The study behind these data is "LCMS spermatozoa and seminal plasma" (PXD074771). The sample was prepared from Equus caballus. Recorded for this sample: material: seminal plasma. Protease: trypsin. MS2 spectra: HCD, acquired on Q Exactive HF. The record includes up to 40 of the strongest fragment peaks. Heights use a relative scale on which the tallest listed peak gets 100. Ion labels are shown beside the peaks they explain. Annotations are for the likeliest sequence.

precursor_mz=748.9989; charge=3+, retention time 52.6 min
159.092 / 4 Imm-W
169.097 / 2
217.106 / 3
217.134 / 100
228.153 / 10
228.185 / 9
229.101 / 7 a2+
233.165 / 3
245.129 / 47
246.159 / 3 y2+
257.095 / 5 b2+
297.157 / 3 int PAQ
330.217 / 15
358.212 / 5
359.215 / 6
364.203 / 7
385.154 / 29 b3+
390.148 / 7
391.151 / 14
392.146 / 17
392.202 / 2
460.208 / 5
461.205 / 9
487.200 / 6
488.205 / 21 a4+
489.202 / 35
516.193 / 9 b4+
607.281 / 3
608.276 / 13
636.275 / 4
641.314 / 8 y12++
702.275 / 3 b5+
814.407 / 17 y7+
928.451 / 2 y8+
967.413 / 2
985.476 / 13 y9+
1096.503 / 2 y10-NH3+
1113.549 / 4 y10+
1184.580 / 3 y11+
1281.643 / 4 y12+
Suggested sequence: C[Pyro-carbamidomethyl]IQMWFDPAQGNPNEEVAR
Reliability: medium